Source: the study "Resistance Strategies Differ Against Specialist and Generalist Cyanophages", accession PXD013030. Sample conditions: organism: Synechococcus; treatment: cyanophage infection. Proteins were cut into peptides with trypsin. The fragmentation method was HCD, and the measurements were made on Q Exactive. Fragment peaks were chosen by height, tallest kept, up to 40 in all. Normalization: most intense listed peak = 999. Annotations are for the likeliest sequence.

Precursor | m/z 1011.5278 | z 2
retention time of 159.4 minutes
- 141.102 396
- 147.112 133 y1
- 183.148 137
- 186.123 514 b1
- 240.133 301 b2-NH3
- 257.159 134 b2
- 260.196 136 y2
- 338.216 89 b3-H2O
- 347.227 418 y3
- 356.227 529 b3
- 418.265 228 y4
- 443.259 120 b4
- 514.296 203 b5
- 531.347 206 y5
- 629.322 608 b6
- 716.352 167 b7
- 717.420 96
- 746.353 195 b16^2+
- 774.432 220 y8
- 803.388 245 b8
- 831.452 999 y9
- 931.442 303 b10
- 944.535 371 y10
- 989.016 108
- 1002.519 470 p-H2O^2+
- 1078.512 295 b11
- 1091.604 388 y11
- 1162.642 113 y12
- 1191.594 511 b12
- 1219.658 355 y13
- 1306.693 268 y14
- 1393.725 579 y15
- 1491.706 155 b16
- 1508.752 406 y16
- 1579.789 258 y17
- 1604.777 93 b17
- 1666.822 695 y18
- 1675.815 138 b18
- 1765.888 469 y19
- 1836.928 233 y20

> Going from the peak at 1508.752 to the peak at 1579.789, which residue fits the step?
A difference of 71.037 is observed; it matches alanine (A), residue mass 71.037.

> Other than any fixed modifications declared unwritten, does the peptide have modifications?
Yes, namely carbamidomethylation on the N-terminus.

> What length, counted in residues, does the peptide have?
It has 21 residues.

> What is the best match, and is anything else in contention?
(+57.02)-KAVSADSSGAFIGGGELASLK
Chance of being right: 85%
Next best: another sequence or form, 15%

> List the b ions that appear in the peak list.
b1, b2, b3, b4, b5, b6, b7, b8, b10, b11, b12, b16, b17 and b18.

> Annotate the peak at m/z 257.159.
m/z: 257.159 | Ion: b2 | Description: the first 2 residues (KA), charge 1+

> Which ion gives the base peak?
The signal at m/z 831.452 corresponds to y9, namely the last 9 residues (GGGELASLK), charge 1+.

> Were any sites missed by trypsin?
1, located after K1.